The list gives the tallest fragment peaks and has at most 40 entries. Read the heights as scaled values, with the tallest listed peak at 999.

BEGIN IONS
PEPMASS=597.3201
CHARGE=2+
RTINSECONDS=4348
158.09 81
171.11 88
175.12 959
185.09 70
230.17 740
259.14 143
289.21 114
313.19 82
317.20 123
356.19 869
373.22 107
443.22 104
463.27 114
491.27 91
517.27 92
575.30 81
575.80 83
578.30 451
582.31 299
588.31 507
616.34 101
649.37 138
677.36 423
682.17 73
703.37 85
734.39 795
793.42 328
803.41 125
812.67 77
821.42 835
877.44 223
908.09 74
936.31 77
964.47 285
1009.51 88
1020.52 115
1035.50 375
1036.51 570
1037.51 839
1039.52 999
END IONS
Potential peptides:
#1 [+229.1629]-SSSSVGSPTR, probability 0.99
Intensity explained: 64%; Bonds covered: 7 of 9; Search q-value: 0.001; Protein: Protein TANC2 (TANC2, Q9HCD6); Taxon: Homo sapiens
Annotation: 175.12 -> y1, 356.19 -> y3-NH3, 821.42 -> b7, 734.39 -> b6, 230.17 -> tag ion, 588.31 -> p-H2O^2+, 578.30 -> b4, 677.36 -> b5, 793.42 -> a7, 877.44 -> y9, 259.14 -> y5^2+, 649.37 -> a5, 803.41 -> b7-H2O, 317.20 -> b1, 463.27 -> a3, 289.21 -> a1, 373.22 -> y3, 443.22 -> y4-NH3, 616.34 -> y6, 517.27 -> y5, 491.27 -> b3, 703.37 -> y7, 158.09 -> y1-NH3, 185.09 -> SP internal

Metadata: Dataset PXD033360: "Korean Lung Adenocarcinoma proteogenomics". The sample was sourced from Homo sapiens. Sample conditions: material: lung tissue; clinical group: never-smoker lung adenocarcinoma without EGFR or ALK alteration; extract: tryptic peptides, high-pH reversed-phase fraction, global proteome; fraction: 22. Protease for the digest: trypsin. Which instrument and fragmentation? Q Exactive and HCD.